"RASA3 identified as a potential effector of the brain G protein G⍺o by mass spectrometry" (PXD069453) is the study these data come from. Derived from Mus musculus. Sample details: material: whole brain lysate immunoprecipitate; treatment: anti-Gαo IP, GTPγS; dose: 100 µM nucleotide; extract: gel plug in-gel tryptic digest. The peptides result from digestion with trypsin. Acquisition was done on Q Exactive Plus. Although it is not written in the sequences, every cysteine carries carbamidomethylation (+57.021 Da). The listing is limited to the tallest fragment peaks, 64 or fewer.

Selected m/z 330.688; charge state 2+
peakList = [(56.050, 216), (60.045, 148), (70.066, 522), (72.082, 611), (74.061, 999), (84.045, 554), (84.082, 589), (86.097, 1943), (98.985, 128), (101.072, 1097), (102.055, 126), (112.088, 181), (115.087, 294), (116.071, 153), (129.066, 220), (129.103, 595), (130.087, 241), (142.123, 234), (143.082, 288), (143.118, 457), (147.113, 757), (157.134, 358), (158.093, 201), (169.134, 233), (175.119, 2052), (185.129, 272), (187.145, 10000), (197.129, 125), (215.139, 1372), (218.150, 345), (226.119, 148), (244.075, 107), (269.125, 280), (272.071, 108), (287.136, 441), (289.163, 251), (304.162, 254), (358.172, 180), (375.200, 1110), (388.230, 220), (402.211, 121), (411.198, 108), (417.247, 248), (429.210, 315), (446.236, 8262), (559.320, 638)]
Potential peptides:
1. TLANGGK	75%
Measured neutral mass: 659.361 Da
Peak identities: 147.11 -> y1; 375.20 -> y4; 446.24 -> y5; 559.32 -> y6; 215.14 -> b2; 129.10 -> y1-H2O; 130.09 -> y1-NH3; 358.17 -> y4-NH3; 429.21 -> y5-NH3; 197.13 -> b2-H2O; 74.06 -> a1; 187.15 -> a2; 157.13 -> int. LA-CO; 185.13 -> int. LA; 84.08 -> Imm-K-NH3; 86.10 -> Imm-L/I